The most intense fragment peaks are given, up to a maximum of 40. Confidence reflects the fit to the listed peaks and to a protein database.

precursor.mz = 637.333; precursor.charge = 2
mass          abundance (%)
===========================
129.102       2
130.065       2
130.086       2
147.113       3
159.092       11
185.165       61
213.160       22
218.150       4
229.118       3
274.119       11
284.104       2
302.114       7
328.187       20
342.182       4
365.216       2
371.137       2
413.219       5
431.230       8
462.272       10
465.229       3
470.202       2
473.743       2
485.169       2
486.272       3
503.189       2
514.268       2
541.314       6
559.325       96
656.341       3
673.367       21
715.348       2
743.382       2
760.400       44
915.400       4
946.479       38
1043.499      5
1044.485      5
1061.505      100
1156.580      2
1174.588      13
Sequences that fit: {"VLDWSNPPFAK": "confident"}
Cleavages seen: 10 of 10; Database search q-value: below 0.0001
Annotated peaks:
- 129.102: y(1)-H2O
- 130.086: y(1)-NH3
- 147.113: y(1)
- 159.092: W immonium
- 185.165: a(2)
- 213.160: b(2)
- 218.150: y(2)
- 229.118: int. LD
- 274.119: int. WS
- 302.114: int. DW
- 328.187: b(3)
- 342.182: int. PPF
- 365.216: y(3)
- 413.219: int. PPFA
- 462.272: y(4)
- 465.229: y(8)-NH3++
- 473.743: y(8)++
- 486.272: a(4)
- 503.189: int. DWSN
- 514.268: b(4)
- 559.325: y(5)
- 656.341: y(6)-NH3
- 673.367: y(6)
- 715.348: b(6)
- 760.400: y(7)
- 946.479: y(8)
- 1043.499: y(9)-H2O
- 1044.485: y(9)-NH3
- 1061.505: y(9)
- 1156.580: y(10)-H2O
- 1174.588: y(10)

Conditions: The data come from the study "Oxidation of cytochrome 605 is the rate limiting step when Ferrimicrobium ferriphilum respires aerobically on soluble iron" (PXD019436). Material from Ferrimicrobium acidiphilum DSM 19497 was analysed. Experimental condition: strain: DSM 19497; material: cells. The protein sample was treated with trypsin for digestion. Instrument: Orbitrap Fusion; fragmentation: HCD.